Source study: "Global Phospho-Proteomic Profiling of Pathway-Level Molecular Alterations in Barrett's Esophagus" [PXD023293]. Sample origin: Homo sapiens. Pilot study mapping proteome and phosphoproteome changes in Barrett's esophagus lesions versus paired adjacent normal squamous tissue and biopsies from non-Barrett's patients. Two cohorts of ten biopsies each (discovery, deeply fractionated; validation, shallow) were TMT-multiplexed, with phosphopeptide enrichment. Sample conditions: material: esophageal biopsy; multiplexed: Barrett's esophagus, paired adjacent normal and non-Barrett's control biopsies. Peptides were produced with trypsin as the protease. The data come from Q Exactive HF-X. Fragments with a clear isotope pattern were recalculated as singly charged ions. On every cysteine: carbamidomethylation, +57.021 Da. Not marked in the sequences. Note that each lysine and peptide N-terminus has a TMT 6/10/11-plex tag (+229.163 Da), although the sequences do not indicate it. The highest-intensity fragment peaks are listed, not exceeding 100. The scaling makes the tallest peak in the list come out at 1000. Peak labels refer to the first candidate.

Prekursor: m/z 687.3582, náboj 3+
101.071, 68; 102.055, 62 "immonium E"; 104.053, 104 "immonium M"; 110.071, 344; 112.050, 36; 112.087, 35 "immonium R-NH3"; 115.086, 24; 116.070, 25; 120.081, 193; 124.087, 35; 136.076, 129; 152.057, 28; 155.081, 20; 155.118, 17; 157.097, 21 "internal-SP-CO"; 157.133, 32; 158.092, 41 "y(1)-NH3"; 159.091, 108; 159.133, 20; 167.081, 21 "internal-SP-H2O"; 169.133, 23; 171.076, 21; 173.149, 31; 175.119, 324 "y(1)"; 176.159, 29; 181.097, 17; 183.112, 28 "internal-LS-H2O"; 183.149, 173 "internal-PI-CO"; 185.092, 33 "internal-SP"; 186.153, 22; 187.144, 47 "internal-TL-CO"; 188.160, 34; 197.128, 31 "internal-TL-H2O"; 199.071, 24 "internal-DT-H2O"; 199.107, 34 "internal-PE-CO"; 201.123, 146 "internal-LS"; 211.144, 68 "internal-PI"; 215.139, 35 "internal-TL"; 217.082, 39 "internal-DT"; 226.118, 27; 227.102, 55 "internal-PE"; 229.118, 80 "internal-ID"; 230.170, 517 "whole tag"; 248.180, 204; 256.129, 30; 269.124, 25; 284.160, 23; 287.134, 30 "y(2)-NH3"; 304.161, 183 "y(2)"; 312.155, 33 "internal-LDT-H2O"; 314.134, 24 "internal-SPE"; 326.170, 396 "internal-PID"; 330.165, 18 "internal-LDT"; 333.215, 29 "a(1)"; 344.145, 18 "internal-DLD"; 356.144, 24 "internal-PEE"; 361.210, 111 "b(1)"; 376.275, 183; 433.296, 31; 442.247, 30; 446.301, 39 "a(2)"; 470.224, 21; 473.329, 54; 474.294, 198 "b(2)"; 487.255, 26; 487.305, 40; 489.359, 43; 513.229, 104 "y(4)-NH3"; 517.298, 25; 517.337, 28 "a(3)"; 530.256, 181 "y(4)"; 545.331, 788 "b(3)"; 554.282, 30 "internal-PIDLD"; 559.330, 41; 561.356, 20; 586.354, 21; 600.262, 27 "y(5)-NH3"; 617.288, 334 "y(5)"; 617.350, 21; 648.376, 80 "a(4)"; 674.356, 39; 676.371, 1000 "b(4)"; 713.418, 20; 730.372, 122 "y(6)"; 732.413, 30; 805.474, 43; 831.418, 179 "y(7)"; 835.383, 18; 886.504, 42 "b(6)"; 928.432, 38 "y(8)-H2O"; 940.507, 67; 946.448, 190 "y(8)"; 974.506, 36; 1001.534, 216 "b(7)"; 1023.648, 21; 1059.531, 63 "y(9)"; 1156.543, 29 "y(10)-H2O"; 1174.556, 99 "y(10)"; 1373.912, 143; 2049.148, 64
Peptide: MLAMPIDLDTLSPEER
Estimated probability: 99%
Formula: C86[13C]4H151N20[15N]O29S2
Calculated mass: 2059.0533 Da
Error: -0.2 ppm
Intensity explained: 72%
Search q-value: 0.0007
Order not fixed by the main ion series: P5-I6, P13-E14